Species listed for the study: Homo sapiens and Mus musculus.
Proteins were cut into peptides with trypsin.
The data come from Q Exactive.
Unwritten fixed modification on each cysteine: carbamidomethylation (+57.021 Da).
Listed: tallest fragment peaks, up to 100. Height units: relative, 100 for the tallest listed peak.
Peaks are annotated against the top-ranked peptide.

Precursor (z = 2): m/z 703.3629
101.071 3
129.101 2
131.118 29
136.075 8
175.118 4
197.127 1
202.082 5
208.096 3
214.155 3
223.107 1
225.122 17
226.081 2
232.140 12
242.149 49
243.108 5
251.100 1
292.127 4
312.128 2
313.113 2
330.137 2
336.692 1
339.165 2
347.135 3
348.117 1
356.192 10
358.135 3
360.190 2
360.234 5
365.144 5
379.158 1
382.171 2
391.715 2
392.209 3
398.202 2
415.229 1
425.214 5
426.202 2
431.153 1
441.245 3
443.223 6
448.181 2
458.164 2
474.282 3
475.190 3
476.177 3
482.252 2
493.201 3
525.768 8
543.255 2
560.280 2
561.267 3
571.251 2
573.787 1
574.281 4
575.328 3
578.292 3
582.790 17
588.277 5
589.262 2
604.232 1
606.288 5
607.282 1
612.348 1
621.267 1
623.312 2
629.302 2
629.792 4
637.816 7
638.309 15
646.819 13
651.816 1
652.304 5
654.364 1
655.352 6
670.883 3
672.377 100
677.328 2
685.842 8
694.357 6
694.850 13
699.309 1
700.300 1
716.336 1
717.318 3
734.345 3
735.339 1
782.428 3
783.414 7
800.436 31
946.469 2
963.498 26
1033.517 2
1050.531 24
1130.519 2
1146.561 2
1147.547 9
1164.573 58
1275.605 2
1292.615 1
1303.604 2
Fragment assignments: Q immonium at 101.071, Y immonium at 136.075, y1 at 175.118, int. NS at 202.082, a2 at 214.155, int. SY-CO at 223.107, b2-NH3 at 225.122, y2 at 232.140, b2 at 242.149, int. QN at 243.108, int. SY at 251.100, int. YQ at 292.127, int. QNS-H2O at 312.128, int. QNS at 330.137, y6(2+) at 336.692, b3-NH3 at 339.165, int. NSY-H2O at 347.135, b3 at 356.192, y3 at 360.234, int. NSY at 365.144, int. SYQ at 379.158, y7-H2O(2+) at 391.715, y7-NH3(2+) at 392.209, a4 at 415.229, b4-H2O at 425.214, b4-NH3 at 426.202, int. PTNK at 441.245, b4 at 443.223, y4 at 474.282, y8(2+) at 482.252, int. QNSY at 493.201, y9(2+) at 525.768, y10-H2O(2+) at 573.787, y10-NH3(2+) at 574.281, y5 at 575.328, a5 at 578.292, y10(2+) at 582.790, b5-H2O at 588.277, b5-NH3 at 589.262, b5 at 606.288, y11-H2O(2+) at 637.816, y11-NH3(2+) at 638.309, y11(2+) at 646.819, y6-H2O at 654.364, y6-NH3 at 655.352, y6 at 672.377, prec-H2O(2+) at 694.357, prec-NH3(2+) at 694.850, b6-H2O at 716.336, b6-NH3 at 717.318, b6 at 734.345, y7-H2O at 782.428, y7-NH3 at 783.414, y7 at 800.436, y8-NH3 at 946.469, y8 at 963.498, y9 at 1050.531, y10-H2O at 1146.561, y10-NH3 at 1147.547, y10 at 1164.573, y11-NH3 at 1275.605
Suggested sequence: LQNSYQPTNKGR (confidence 99%)
Modified residues: none
Formula: C59H96N20O20
Monoisotopic mass: 1404.7110 Da
Precursor mass error: +0.2 ppm
Matched intensity: 83%
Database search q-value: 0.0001
Residues the ladder does not order: none